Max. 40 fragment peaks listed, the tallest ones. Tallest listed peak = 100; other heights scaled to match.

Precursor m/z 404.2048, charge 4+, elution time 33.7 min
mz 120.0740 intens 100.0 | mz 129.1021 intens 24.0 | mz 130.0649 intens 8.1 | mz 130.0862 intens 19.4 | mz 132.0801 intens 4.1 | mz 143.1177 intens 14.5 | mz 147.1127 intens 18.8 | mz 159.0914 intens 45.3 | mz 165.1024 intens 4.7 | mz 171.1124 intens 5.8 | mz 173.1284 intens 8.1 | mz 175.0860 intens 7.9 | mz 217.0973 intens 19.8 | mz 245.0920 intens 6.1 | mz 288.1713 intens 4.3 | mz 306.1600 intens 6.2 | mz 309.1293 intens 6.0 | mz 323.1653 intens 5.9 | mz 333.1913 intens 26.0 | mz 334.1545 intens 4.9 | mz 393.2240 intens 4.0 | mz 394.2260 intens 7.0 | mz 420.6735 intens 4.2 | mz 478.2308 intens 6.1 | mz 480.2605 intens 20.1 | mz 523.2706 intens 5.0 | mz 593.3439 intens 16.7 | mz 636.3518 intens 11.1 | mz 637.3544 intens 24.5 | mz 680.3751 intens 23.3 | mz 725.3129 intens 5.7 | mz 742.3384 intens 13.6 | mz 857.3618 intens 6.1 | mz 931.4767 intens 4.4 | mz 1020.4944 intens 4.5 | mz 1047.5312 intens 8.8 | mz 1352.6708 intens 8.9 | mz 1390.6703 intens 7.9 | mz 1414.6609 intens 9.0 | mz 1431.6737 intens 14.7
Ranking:
#1 FNGGGHINHSLFWK | almost certain
Modifications: none; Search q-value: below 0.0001; Protein match: Superoxide dismutase (SMACR_03915, A0A8S9A464); Species: Sordaria macrospora; Observed mass: 1612.790 Da
Ions assigned:
mz 120.0740 intens 100.0 = ? | mz 129.1021 intens 24.0 = y1-H2O | mz 130.0649 intens 8.1 = ? | mz 130.0862 intens 19.4 = y1-NH3 | mz 132.0801 intens 4.1 = ? | mz 143.1177 intens 14.5 = ? | mz 147.1127 intens 18.8 = y1 | mz 159.0914 intens 45.3 = imm W | mz 165.1024 intens 4.7 = ? | mz 171.1124 intens 5.8 = ? | mz 173.1284 intens 8.1 = ? | mz 175.0860 intens 7.9 = ? | mz 217.0973 intens 19.8 = ? | mz 245.0920 intens 6.1 = b2-NH3 | mz 288.1713 intens 4.3 = ? | mz 306.1600 intens 6.2 = ? | mz 309.1293 intens 6.0 = int. GGGH | mz 323.1653 intens 5.9 = ? | mz 333.1913 intens 26.0 = y2 | mz 334.1545 intens 4.9 = ? | mz 393.2240 intens 4.0 = ? | mz 394.2260 intens 7.0 = ? | mz 420.6735 intens 4.2 = ? | mz 478.2308 intens 6.1 = ? | mz 480.2605 intens 20.1 = y3 | mz 523.2706 intens 5.0 = ? | mz 593.3439 intens 16.7 = y4 | mz 636.3518 intens 11.1 = ? | mz 637.3544 intens 24.5 = ? | mz 680.3751 intens 23.3 = y5 | mz 725.3129 intens 5.7 = ? | mz 742.3384 intens 13.6 = ? | mz 857.3618 intens 6.1 = ? | mz 931.4767 intens 4.4 = y7 | mz 1020.4944 intens 4.5 = ? | mz 1047.5312 intens 8.8 = ? | mz 1352.6708 intens 8.9 = ? | mz 1390.6703 intens 7.9 = ? | mz 1414.6609 intens 9.0 = ? | mz 1431.6737 intens 14.7 = ?

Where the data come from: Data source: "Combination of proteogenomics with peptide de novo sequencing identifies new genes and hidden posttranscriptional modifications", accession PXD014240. organism=Sordaria macrospora. Recorded for this sample: strain: R19027 (wild type); genotype: wild type; genome: PRJNA391581; material: mycelium; time: 7 days; medium: BMM liquid medium; method: trypsin digestion, pH 8. The digesting enzyme was trypsin.